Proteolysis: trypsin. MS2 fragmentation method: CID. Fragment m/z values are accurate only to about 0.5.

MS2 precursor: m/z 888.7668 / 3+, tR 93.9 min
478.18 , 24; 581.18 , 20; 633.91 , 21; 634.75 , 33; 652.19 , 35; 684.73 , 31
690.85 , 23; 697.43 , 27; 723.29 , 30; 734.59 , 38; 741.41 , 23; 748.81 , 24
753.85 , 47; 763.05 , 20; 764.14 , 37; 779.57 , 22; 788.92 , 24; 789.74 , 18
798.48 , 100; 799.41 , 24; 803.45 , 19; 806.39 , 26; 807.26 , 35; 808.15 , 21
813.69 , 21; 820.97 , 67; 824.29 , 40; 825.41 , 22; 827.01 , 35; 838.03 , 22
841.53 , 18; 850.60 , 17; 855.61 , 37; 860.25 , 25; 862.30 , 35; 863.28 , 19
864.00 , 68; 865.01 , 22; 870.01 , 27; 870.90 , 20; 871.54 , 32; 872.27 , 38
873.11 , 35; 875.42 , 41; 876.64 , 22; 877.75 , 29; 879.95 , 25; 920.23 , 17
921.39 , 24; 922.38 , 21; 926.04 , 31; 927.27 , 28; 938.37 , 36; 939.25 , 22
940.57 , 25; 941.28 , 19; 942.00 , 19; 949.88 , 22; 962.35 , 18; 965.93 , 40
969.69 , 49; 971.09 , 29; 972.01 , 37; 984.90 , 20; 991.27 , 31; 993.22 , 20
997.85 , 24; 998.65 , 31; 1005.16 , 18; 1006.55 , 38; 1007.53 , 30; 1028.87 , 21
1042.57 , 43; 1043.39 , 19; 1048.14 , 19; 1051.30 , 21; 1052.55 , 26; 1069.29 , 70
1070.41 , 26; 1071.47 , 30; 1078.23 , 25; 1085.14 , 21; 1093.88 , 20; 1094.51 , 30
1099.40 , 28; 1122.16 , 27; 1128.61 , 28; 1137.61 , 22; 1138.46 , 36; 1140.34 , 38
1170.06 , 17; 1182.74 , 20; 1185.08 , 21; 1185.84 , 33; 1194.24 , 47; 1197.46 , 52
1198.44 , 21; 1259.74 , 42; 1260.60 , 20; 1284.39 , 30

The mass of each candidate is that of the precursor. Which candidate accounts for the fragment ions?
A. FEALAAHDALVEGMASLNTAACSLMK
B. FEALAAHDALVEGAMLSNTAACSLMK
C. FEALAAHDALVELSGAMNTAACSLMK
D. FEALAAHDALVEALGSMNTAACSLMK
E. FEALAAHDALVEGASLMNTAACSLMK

Which one? C, FEALAAHDALVELSGAMNTAACSLMK.

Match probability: 0.99
Fragment ions: 478.18 (y4); 581.18 (y5 +C); 652.19 (y6 +A); 723.29 (y7 +A); 824.29 (y8 +T); 938.37 (y9 +N); 1069.29 (y10 +M); 1140.34 (y11 +A); 1197.46 (y12 +G); 1284.39 (y13 +S); 764.14 (y15(2+) +EL); 870.01 (y17(2+) +LV); 1138.46 (b11); 734.59 (b14(2+) +ELS); 763.05 (b15(2+) +G); 798.48 (b16(2+) +A); 864.00 (b17(2+) +M); 1042.57 (b21(2+)); 1094.51 (b22(2+) +C); 1137.61 (b23(2+) +S); 1259.74 (b25(2+) +LM); 921.39 (b18(2+) or y9-NH3); 825.41 (y8 13C); 939.25 (y9 13C); 1070.41 (y10 13C); 1198.44 (y12 13C)